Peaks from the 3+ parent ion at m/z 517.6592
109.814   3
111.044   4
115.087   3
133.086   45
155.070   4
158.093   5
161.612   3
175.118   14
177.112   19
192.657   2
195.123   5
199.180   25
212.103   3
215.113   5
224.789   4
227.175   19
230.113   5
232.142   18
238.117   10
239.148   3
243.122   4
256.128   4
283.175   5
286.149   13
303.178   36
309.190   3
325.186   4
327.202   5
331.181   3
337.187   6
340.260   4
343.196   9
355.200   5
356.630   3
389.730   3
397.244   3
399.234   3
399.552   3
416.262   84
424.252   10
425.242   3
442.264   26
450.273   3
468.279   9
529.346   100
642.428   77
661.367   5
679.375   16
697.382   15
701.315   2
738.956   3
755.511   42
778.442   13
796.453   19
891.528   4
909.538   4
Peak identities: [(175.118, "y1"), (232.142, "y2"), (303.178, "y3"), (416.262, "y4"), (529.346, "y5"), (642.428, "y6"), (755.511, "y7"), (230.113, "b2"), (343.196, "b3"), (442.264, "b4"), (697.382, "b7"), (796.453, "b8"), (909.538, "b9"), (158.093, "y1-NH3"), (215.113, "y2-NH3"), (286.149, "y3-NH3"), (399.234, "y4-NH3"), (212.103, "b2-H2O"), (325.186, "b3-H2O"), (424.252, "b4-H2O"), (425.242, "b4-NH3"), (679.375, "b7-H2O"), (778.442, "b8-H2O"), (891.528, "b9-H2O"), (199.180, "internal LI-CO"), (227.175, "internal LI"), (238.117, "internal PGT-H2O"), (256.128, "internal PGT"), (340.260, "internal LIL"), (468.279, "internal PGTVL")]
Call: QTLVPGTVLILLAGR
Match confidence: 0.99
Elemental formula: C71H127N19O19
Error: +0.1 ppm
Matched intensity: 80%
Cleavages seen: 11 of 14
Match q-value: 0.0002
Order not shown by the fragments: Q1-T2, P5-T7

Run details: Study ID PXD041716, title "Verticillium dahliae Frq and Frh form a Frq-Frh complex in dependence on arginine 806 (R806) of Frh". Biological source: Verticillium dahliae JR2. Experimental condition: strain: JR2; material: mycelium; medium: simulated xylem medium; time: 2 days; extract: GFP pull-down eluate. Enzyme: trypsin. Acquisition instrument: Q Exactive HF. These are deconvoluted peaks, so an ion of higher charge, the precursor included, can appear at its 1+ m/z.